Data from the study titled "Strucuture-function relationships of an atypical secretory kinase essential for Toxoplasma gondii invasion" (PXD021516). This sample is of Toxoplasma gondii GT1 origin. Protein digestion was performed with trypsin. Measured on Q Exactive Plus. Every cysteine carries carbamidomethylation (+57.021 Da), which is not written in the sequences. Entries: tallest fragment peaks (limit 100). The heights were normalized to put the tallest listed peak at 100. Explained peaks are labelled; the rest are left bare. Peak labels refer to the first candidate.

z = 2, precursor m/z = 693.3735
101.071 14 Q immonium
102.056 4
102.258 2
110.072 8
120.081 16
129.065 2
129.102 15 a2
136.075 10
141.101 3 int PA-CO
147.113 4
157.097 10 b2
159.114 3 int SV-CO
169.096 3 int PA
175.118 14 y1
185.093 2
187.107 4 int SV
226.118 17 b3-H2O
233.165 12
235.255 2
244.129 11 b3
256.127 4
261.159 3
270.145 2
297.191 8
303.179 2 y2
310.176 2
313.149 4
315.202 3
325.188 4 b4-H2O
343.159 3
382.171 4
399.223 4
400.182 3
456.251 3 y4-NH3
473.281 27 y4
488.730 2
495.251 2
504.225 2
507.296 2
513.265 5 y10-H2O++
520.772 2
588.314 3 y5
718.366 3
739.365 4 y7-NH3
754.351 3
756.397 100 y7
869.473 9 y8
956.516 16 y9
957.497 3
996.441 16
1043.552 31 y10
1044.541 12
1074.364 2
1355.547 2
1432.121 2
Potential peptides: {"VGSVSSLPADGLQR": "99%"}
Share of listed intensity explained: 66%
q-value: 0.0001
Precursor neutral mass: 1384.732 Da
Order not fixed by the main ion series: V1-G2, P8-A9, G11-L12